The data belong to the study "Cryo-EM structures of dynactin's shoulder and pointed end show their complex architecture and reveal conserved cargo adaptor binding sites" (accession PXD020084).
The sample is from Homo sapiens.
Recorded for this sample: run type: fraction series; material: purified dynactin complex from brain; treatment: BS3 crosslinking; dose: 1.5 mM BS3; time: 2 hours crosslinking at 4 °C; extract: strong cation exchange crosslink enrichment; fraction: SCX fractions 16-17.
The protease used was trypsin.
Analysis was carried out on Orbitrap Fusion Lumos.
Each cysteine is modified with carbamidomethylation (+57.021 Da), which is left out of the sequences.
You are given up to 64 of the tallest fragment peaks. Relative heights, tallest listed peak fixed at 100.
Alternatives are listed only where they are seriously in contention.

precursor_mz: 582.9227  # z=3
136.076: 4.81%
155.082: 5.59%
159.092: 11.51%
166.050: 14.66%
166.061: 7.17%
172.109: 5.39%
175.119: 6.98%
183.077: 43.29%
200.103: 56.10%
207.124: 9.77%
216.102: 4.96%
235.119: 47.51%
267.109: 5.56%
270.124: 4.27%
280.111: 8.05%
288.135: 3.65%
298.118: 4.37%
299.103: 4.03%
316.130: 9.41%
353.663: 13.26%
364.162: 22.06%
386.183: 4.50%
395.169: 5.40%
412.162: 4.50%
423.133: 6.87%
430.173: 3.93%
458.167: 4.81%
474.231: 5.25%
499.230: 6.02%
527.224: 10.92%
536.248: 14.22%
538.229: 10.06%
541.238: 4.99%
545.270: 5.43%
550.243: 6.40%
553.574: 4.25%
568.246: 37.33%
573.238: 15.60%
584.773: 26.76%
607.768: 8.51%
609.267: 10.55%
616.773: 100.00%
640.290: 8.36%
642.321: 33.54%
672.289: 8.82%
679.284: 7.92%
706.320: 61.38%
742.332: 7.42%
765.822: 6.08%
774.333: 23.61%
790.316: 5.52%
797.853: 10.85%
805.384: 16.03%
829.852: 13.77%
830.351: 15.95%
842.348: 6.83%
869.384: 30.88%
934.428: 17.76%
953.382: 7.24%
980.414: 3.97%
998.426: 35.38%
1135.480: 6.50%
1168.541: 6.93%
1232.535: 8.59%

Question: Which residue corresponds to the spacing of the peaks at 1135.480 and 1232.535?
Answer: The difference is 97.055, which corresponds to proline (P), residue mass 97.053.

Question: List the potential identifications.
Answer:
  AQWEPHEYPASM(+15.99)ER - firm, 99%

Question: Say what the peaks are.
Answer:
y10²⁺ 616.773
y6 706.320
b2 200.103
internal PH 235.119
b2-NH3 183.077
y9²⁺ 568.246
y8 998.426
y6-CH4SO 642.321
y7 869.384
y10-CH4SO²⁺ 584.773
y12²⁺ 774.333
internal EPH 364.162
y8-CH4SO 934.428
y7-CH4SO 805.384
y13-NH3²⁺+i 830.351
y9-CH4SO²⁺ 536.248
y13-NH3²⁺ 829.852
y6²⁺ 353.663
imm(W) 159.092
internal PHEY 527.224
y5 609.267
y4 538.229
internal PH-CO 207.124
internal WE 316.130
y11-H2O²⁺ 672.289
y10 1232.535
y10-H2O²⁺ 607.768
y12-CH4SO²⁺ 742.332
y1 175.119
y10-CH4SO 1168.541
y9 1135.480
internal WEPH 550.243
y12-NH3²⁺ 765.822
internal HE 267.109
y5-CH4SO 545.270
a2 172.109
y4-CH4SO 474.231
internal QWEP 541.238
imm(Y) 136.076
b3 386.183
internal HEY-H2O 412.162
internal WE-H2O 298.118
y8-H2O 980.414
internal HEY 430.173
internal WE-CO 288.135